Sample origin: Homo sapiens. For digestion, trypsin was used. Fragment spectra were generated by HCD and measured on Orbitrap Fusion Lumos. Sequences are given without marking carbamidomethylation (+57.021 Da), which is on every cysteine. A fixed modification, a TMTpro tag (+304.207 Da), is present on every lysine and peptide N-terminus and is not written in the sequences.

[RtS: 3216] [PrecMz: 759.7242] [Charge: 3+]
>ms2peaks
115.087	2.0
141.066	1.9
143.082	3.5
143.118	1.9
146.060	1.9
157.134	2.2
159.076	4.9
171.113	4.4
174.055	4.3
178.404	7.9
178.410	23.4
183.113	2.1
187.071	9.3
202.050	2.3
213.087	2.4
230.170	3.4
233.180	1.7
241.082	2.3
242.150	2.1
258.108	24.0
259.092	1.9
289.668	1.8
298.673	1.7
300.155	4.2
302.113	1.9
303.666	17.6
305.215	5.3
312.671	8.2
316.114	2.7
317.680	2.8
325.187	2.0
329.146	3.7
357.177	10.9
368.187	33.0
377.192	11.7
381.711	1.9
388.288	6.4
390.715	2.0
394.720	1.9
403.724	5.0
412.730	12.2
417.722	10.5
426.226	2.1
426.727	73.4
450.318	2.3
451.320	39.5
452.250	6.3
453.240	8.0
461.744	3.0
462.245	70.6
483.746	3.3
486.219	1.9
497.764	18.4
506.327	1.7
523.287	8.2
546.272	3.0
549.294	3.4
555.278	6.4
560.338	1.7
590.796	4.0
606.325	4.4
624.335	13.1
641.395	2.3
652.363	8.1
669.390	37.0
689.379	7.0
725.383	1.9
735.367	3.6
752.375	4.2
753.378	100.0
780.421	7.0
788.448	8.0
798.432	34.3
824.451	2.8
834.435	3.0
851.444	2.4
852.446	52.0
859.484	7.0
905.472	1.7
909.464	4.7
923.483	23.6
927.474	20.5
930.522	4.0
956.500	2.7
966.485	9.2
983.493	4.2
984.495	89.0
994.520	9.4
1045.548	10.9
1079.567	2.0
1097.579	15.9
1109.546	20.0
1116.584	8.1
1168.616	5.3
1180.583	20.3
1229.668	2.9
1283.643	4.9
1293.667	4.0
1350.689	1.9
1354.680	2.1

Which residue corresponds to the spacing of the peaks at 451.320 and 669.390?
Delta = 218.070; match: tryptophan (W) with dioxidation (residue mass 218.069).

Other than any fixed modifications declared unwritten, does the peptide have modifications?
Yes, as follows: oxidation on M1 and dioxidation on W14.

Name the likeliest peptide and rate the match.
M[Oxidation]ATEVAADALGEEW[Dioxidation]K
Probability: 0.90

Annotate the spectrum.
int. AA-CO at 115.087, int. AA at 143.082, int. VA-CO at 143.118, int. AD-CO at 159.076, int. VA at 171.113, int. AD at 187.071, int. EE-H2O at 241.082, int. VAA at 242.150, int. AAD at 258.108, int. EE at 259.092, int. EVA at 300.155, intact tag at 305.215, int. GEE at 316.114, int. AADA at 329.146, int. VAAD at 357.177, y3-H2O++ at 390.715, y1 at 451.320, b1 at 452.250, y5-H2O++ at 483.746, b2 at 523.287, y6++ at 549.294, b3-CH4SO at 560.338, b3-H2O at 606.325, b3 at 624.335, y2-NH3 at 652.363, y2 at 669.390, b4-CH4SO at 689.379, a4 at 725.383, b4-H2O at 735.367, b4 at 753.378, y3-H2O at 780.421, b5-CH4SO at 788.448, y3 at 798.432, a5 at 824.451, b5-H2O at 834.435, b5 at 852.446, b6-CH4SO at 859.484, b6-H2O at 905.472, y4-H2O at 909.464, b6 at 923.483, y4 at 927.474, b7-CH4SO at 930.522, y5-H2O at 966.485, y5 at 984.495, b7 at 994.520, b8-CH4SO at 1045.548, y6-H2O at 1079.567, y6 at 1097.579, b8 at 1109.546, b9-CH4SO at 1116.584, y7 at 1168.616, b9 at 1180.583, b10-CH4SO at 1229.668, y8 at 1283.643, b10 at 1293.667, b11 at 1350.689, y9 at 1354.680